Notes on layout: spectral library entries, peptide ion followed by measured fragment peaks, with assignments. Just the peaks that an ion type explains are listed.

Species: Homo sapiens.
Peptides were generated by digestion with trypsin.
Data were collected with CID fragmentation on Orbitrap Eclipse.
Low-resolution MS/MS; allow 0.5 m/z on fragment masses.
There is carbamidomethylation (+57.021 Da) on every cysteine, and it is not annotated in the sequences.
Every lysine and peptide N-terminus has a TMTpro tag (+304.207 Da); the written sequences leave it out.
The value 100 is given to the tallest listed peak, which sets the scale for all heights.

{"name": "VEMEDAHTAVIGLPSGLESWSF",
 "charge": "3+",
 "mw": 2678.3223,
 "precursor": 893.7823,
 "ms2": [[655.26,4,"y(5)"],[694.57,31,"b(10) 2+"],[751.06,41,"b(11) 2+"],[779.63,16,"b(12) 2+"],[836.13,100,"b(13) 2+"],[1009.51,34,"y(9)"],[1010.49,17,"y(9) 13C"],[1013.14,11,"b(17) 2+"],[1077.67,13,"b(18) 2+"],[1098.55,6,"b(7)-H2O"],[1121.39,8,"b(19) 2+"],[1179.55,15,"y(11)"],[1180.55,8,"y(11) 13C"],[1214.05,5,"b(20) 2+"],[1292.69,6,"y(12)"]]}
ID confidence: 0.99